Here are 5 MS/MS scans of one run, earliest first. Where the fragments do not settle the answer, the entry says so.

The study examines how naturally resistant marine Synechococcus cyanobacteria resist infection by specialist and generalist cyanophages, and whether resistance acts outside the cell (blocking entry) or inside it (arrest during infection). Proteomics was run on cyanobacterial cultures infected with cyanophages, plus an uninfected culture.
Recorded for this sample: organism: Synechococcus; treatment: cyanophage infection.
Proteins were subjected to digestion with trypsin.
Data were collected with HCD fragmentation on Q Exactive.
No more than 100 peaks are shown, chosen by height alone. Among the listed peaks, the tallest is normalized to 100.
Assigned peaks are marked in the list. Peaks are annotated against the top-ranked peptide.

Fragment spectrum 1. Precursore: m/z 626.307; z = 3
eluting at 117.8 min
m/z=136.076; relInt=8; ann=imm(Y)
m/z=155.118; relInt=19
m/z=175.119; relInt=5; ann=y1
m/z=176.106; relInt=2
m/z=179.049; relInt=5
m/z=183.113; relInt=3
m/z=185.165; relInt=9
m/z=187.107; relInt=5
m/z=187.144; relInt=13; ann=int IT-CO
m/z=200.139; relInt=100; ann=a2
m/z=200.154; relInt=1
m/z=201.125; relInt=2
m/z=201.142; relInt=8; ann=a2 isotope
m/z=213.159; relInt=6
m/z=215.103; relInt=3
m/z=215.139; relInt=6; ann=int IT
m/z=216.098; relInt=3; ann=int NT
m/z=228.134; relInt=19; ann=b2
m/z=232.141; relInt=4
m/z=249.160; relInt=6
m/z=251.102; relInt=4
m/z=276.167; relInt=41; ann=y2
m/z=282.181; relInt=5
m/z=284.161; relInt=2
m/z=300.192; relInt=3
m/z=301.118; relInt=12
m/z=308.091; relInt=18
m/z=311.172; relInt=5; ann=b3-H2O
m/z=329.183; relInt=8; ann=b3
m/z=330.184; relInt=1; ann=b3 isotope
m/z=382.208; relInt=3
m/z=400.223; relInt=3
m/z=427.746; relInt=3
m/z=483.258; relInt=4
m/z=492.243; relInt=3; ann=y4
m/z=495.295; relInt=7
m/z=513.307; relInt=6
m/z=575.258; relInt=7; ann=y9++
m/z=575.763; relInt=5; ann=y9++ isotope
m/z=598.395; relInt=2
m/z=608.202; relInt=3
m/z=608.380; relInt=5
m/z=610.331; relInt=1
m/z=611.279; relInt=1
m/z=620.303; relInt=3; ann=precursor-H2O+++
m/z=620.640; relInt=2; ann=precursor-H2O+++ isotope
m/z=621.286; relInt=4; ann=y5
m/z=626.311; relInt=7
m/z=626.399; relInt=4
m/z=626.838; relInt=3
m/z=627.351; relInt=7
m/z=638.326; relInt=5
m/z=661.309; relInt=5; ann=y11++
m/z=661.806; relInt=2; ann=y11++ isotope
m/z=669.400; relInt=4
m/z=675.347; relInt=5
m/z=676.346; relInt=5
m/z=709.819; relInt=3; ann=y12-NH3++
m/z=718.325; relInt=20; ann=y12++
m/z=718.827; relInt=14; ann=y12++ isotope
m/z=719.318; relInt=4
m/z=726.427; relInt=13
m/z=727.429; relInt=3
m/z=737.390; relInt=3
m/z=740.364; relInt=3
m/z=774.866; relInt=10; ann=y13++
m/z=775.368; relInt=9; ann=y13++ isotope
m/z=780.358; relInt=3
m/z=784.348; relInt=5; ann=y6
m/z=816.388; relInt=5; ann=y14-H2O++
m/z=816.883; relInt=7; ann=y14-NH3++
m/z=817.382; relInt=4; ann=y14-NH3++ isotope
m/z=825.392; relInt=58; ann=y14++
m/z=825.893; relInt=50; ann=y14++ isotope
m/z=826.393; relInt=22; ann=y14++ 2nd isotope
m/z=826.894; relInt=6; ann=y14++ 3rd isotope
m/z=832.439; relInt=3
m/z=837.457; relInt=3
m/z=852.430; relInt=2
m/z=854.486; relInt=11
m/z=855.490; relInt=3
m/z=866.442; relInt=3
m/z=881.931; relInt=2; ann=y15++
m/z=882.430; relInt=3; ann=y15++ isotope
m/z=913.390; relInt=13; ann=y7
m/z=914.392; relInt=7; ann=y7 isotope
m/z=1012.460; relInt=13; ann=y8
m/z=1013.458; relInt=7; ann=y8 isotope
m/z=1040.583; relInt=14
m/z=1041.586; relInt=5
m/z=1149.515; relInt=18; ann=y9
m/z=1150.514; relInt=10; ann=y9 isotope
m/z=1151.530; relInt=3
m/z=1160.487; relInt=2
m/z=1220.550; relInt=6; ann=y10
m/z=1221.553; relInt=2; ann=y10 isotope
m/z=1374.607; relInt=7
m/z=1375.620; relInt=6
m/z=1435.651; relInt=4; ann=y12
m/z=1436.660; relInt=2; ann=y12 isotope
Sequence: [Carbamidomethyl]-GITINTAHVEYETDTR [0.80]

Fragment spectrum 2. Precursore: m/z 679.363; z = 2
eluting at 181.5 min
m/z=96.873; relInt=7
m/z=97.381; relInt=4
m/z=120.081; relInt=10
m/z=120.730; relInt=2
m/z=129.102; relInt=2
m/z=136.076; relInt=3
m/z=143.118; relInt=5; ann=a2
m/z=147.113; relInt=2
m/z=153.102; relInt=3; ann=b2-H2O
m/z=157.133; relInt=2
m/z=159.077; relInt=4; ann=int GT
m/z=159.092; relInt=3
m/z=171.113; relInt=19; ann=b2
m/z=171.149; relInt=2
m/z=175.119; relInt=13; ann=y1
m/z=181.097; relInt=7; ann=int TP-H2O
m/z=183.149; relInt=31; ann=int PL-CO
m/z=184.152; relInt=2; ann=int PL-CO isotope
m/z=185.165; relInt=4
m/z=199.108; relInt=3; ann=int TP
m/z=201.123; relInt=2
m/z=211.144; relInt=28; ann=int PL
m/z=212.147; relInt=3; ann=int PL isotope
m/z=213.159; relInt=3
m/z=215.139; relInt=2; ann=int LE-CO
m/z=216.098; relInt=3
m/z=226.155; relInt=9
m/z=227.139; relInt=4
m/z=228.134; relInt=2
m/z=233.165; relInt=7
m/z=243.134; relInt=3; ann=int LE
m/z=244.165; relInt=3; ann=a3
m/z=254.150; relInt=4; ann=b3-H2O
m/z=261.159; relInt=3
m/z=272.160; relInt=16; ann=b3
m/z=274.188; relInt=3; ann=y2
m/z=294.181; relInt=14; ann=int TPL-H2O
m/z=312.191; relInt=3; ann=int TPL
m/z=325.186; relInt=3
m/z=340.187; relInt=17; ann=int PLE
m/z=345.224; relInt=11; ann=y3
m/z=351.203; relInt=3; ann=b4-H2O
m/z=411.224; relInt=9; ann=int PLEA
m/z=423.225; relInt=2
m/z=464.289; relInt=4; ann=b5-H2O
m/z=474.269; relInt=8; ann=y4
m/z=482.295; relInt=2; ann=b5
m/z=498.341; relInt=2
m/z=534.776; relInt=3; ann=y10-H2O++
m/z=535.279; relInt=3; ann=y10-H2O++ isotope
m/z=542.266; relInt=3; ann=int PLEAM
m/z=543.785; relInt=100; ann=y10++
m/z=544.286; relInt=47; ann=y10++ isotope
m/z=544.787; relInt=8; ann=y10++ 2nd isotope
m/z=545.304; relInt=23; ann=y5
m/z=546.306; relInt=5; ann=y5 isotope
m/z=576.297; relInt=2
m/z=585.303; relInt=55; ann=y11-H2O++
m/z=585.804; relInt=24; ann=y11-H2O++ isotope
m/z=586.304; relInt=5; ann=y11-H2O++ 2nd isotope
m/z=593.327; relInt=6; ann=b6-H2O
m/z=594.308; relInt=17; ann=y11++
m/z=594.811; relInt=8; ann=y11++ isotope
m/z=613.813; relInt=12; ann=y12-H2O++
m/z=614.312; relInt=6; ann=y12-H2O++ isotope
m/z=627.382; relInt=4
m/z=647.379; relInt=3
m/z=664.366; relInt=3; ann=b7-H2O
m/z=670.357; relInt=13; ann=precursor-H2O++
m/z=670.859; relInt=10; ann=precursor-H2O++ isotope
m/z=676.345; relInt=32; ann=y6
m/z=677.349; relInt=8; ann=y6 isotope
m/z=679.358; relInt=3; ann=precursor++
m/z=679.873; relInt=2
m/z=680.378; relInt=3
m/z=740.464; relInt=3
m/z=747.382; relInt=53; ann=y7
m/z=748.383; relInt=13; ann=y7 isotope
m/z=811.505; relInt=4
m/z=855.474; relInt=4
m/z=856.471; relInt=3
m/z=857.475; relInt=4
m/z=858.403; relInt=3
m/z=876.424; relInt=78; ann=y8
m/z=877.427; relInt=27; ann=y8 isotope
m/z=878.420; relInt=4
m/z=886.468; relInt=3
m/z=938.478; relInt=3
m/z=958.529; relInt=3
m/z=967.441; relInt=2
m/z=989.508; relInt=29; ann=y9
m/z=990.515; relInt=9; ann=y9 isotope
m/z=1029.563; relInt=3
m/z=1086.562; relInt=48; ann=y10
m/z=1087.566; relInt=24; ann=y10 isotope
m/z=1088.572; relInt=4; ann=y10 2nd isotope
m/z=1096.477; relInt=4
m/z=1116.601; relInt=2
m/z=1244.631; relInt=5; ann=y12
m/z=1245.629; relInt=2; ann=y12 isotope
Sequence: LGTPLEAMAEAVR [0.99]
Calculated mass: 1356.7071 Da; Intensity explained: 87%

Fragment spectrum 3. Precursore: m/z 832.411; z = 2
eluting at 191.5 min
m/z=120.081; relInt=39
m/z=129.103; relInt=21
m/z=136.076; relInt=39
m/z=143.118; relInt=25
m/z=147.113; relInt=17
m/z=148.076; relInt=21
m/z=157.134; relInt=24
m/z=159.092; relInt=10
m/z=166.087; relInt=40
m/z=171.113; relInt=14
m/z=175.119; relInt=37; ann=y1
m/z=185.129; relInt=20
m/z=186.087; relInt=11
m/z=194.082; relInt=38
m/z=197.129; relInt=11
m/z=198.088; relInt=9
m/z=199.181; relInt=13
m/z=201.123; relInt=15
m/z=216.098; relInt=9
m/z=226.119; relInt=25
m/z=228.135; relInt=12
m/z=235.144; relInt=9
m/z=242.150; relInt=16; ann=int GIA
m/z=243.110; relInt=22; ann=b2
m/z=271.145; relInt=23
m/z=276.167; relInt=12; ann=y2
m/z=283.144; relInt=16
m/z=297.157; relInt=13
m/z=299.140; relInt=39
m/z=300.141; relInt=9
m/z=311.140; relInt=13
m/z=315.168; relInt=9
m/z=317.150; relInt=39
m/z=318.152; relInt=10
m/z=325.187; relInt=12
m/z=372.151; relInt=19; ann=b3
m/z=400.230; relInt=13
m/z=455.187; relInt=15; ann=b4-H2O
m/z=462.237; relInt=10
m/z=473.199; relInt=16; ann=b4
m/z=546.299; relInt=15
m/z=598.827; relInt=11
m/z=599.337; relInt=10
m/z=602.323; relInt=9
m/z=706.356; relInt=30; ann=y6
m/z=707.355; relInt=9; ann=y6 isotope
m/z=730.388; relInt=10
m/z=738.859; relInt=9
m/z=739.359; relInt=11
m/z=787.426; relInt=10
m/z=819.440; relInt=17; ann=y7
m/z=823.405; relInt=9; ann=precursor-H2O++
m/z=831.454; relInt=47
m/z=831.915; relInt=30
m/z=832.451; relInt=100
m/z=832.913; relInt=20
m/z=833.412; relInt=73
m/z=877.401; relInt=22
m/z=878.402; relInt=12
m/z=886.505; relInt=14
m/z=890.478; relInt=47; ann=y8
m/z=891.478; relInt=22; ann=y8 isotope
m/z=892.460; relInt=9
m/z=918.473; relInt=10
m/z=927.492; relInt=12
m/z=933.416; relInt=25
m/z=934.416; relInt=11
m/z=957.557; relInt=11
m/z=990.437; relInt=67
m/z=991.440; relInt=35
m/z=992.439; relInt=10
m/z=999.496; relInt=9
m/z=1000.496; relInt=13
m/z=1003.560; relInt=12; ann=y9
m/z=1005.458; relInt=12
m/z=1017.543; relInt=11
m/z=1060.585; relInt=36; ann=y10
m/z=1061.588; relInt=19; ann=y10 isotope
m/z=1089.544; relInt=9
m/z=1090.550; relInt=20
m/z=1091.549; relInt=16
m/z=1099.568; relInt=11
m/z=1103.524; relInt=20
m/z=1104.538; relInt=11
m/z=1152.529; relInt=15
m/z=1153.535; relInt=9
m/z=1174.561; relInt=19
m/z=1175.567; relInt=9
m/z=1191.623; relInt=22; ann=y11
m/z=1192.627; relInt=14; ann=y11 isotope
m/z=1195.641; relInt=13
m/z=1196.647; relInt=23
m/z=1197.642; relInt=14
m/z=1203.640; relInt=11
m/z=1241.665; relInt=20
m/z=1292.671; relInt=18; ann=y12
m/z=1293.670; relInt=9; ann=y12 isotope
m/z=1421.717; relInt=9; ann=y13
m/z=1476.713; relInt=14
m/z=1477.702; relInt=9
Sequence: [Carbamidomethyl]-ANETMGIALGMIETR [0.70]

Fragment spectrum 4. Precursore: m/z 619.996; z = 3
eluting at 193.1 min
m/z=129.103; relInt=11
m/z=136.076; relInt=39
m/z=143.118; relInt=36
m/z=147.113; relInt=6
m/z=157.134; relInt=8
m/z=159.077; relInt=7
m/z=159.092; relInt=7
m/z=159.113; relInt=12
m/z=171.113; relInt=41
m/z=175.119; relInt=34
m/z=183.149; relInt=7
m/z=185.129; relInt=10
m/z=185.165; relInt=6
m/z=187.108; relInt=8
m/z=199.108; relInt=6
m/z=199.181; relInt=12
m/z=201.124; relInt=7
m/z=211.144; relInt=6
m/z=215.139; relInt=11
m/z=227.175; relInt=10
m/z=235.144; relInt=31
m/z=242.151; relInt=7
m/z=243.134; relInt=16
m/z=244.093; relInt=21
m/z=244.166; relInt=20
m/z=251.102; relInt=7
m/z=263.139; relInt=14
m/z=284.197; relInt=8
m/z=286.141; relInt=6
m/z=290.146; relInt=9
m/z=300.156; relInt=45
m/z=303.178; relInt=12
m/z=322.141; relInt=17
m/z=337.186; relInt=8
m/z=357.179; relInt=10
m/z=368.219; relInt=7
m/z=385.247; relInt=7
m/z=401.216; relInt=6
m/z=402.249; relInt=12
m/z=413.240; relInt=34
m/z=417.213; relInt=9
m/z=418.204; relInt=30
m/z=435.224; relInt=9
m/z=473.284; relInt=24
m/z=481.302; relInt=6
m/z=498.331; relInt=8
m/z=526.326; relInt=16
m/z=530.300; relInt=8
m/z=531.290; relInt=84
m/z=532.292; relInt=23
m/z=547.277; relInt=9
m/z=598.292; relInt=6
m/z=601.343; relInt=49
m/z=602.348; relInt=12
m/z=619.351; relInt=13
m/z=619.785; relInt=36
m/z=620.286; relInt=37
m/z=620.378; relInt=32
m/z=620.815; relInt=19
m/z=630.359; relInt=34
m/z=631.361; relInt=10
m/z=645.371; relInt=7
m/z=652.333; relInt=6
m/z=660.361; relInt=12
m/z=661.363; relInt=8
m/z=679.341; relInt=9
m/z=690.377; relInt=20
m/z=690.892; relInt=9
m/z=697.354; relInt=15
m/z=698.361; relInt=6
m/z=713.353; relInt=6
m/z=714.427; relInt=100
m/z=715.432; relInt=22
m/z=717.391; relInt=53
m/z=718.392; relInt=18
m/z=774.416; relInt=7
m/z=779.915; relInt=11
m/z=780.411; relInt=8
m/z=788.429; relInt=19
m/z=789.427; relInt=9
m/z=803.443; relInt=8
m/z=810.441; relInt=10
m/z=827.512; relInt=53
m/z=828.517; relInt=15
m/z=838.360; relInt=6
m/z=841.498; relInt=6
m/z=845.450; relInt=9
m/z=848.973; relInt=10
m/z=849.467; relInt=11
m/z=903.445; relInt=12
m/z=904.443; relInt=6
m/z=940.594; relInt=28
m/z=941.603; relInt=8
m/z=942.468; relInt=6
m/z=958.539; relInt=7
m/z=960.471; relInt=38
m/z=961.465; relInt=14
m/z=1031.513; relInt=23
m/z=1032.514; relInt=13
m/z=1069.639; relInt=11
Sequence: not identified

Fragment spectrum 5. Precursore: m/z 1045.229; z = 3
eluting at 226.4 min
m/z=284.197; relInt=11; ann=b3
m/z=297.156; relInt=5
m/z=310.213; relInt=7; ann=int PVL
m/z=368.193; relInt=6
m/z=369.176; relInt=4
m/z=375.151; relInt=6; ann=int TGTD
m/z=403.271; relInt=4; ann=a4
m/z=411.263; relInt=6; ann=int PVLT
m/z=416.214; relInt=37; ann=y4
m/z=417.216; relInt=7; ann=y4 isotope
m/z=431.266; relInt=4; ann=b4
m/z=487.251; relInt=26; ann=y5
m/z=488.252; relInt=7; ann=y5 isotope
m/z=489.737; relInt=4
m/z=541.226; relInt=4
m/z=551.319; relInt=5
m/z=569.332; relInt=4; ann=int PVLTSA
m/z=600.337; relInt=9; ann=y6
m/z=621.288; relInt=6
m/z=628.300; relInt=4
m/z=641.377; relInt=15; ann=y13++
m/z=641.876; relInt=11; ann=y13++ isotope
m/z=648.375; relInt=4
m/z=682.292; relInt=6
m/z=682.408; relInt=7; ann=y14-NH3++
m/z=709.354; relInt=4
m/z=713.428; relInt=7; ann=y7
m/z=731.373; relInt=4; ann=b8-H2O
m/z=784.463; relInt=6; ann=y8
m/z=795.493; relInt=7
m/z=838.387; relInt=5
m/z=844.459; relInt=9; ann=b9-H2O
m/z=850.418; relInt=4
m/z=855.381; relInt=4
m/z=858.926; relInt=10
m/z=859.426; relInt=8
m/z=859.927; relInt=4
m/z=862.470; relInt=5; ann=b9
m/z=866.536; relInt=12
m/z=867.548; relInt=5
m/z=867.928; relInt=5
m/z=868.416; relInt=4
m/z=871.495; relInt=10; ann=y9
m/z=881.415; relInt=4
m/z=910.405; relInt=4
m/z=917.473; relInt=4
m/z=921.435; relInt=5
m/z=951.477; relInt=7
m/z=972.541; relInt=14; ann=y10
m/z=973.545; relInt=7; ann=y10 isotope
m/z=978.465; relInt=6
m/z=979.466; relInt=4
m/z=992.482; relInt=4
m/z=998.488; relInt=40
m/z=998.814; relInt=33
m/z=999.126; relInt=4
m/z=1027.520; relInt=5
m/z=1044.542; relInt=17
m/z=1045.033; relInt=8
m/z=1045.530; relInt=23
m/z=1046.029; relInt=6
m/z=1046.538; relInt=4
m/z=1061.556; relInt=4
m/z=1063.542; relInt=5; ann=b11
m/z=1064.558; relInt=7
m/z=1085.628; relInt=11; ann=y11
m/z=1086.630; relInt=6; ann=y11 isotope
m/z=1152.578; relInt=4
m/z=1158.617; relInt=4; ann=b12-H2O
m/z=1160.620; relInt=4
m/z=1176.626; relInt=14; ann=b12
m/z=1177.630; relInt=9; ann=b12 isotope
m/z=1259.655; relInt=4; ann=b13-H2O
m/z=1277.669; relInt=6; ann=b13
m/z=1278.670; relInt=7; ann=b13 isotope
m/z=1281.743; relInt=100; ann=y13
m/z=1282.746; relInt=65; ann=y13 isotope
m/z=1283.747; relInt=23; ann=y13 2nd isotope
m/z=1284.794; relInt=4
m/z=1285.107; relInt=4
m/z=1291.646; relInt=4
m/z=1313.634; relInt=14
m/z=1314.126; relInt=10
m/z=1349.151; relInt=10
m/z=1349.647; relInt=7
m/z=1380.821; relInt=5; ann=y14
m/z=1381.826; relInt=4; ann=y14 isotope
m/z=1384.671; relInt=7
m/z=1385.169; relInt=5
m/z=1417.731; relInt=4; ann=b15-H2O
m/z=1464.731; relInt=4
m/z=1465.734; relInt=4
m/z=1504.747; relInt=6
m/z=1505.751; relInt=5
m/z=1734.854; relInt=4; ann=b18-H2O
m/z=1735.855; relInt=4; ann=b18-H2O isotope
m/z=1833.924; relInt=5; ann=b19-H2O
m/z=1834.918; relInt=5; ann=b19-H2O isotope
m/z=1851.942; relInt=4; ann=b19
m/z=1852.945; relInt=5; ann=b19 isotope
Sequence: LVAFSGSSISNITGTDTTVPVLTSALLAPDGK with an M+1 precursor [0.99]
Calculated mass: 3131.6602 Da; Intensity explained: 56%